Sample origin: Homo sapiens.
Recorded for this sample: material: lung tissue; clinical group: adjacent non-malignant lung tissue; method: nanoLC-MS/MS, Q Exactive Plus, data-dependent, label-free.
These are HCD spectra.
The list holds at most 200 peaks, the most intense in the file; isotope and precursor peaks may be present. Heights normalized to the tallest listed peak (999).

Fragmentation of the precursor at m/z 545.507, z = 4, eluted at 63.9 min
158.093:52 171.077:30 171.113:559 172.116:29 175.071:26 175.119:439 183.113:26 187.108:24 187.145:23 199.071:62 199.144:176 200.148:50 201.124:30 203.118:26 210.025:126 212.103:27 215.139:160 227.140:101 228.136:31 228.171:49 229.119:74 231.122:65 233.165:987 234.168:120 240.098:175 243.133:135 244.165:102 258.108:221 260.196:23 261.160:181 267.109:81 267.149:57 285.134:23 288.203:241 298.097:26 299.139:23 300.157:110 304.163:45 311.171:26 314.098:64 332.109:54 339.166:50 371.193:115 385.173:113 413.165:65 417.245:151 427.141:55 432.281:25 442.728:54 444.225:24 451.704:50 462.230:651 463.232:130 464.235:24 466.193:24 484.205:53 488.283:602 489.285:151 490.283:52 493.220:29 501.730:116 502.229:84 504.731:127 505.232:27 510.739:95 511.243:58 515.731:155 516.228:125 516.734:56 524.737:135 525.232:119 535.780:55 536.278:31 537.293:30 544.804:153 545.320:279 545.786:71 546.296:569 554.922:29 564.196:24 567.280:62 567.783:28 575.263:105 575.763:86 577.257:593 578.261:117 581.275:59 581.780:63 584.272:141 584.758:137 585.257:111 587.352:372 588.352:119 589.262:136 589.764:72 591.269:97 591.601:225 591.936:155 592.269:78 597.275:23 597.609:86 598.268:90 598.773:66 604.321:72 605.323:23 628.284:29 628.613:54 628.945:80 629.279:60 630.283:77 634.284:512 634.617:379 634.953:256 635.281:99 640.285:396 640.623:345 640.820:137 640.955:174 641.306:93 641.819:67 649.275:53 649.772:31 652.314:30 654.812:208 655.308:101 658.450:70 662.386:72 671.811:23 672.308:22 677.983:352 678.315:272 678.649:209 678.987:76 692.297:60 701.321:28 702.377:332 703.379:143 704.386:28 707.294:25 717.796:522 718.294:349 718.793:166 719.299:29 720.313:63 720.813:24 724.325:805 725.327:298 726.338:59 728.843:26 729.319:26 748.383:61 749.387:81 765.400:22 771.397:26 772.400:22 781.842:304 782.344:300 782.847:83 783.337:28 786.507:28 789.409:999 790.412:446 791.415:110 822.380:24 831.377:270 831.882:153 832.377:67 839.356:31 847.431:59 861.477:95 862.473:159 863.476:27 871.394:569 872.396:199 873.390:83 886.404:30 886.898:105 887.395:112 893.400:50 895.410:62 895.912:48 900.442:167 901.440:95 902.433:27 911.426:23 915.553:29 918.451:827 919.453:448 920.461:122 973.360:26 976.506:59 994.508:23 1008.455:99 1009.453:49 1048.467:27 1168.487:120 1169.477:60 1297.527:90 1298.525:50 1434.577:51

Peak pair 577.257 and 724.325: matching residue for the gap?
Gap: 147.068 | Match: phenylalanine (F) | Residue mass: 147.068

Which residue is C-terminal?
Arginine (R)

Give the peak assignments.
[(158.093, "y1-NH3"), (175.119, "y1"), (215.139, "LE-CO internal"), (228.136, "QV internal"), (228.171, "VK internal"), (233.165, "a2"), (234.168, "a2 iso1"), (240.098, "EQ-H2O internal"), (243.133, "LE internal"), (258.108, "EQ internal"), (261.160, "b2"), (267.109, "HE internal"), (285.134, "HF internal"), (298.097, "C[Carbamidomethyl]H internal"), (304.163, "y2"), (371.193, "LEQ internal"), (427.141, "HEC[Carbamidomethyl] internal"), (444.225, "y4-H2O"), (462.230, "y4"), (463.232, "y4 iso1"), (464.235, "y4 iso2"), (504.731, "y8++"), (505.232, "y8++ iso1"), (564.196, "HEC[Carbamidomethyl]H internal"), (577.257, "y5"), (578.261, "y5 iso1"), (597.275, "y14+++"), (640.285, "y15+++"), (640.623, "y15+++ iso1"), (640.955, "y15+++ iso2"), (654.812, "b10++"), (655.308, "b10++ iso1"), (677.983, "y16+++"), (678.315, "y16+++ iso1"), (678.649, "y16+++ iso2"), (678.987, "y16+++ iso3"), (707.294, "y6-NH3"), (717.796, "y11++"), (718.294, "y11++ iso1"), (718.793, "y11++ iso2"), (719.299, "y11++ iso3"), (724.325, "y6"), (725.327, "y6 iso1"), (781.842, "y12++"), (782.344, "y12++ iso1"), (782.847, "y12++ iso2"), (822.380, "y13-H2O++"), (831.377, "y13++"), (831.882, "y13++ iso1"), (832.377, "y13++ iso2"), (871.394, "y7"), (872.396, "y7 iso1"), (886.404, "y14-H2O++"), (886.898, "y14-NH3++"), (887.395, "y14-NH3++ iso1"), (895.410, "y14++"), (895.912, "y14++ iso1"), (994.508, "b8-NH3"), (1008.455, "y8"), (1009.453, "y8 iso1"), (1168.487, "y9"), (1297.527, "y10"), (1298.525, "y10 iso1"), (1434.577, "y11")]

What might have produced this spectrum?
FLEQVKHEC[Carbamidomethyl]HFFN[Deamidated]GTER, probability 0.99

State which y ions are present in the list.
y1, y2, y4, y5, y6, y7, y8, y9, y10, y11, y12, y13, y14, y15 and y16.